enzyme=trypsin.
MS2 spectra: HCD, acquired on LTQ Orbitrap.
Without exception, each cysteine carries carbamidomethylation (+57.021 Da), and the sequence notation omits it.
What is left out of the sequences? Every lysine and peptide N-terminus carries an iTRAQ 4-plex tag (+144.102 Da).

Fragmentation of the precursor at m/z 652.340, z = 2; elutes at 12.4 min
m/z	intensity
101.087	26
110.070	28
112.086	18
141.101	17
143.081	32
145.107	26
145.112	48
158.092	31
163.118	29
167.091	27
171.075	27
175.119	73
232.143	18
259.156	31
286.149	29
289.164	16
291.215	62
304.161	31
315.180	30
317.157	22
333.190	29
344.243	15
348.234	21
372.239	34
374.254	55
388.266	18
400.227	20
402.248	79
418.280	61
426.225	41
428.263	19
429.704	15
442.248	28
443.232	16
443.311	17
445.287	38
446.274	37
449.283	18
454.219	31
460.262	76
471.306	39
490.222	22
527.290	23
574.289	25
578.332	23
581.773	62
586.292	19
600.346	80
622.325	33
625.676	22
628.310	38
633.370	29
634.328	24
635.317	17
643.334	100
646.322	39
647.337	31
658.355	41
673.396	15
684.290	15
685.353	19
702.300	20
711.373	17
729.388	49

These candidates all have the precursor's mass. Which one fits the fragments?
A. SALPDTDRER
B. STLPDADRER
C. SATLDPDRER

Choose B, STLPDADRER. Matched ions (b and y): 5 for A, 10 for B and 5 for C.

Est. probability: 0.99
Ion assignments: 112.09 immonium R-NH3, 158.09 y1-NH3, 175.12 y1, 232.14 b1, 286.15 y2-H2O, 304.16 y2, 315.18 b2-H2O, 333.19 b2, 418.28 a3, 428.26 b3-H2O, 429.70 y7++, 442.25 y3-H2O, 443.23 y3-NH3, 446.27 b3, 460.26 y3, 628.31 y5-H2O, 643.33 p-H2O++, 646.32 y5, 658.36 b5, 684.29 internal-PDADRE, 711.37 b6-H2O, 729.39 b6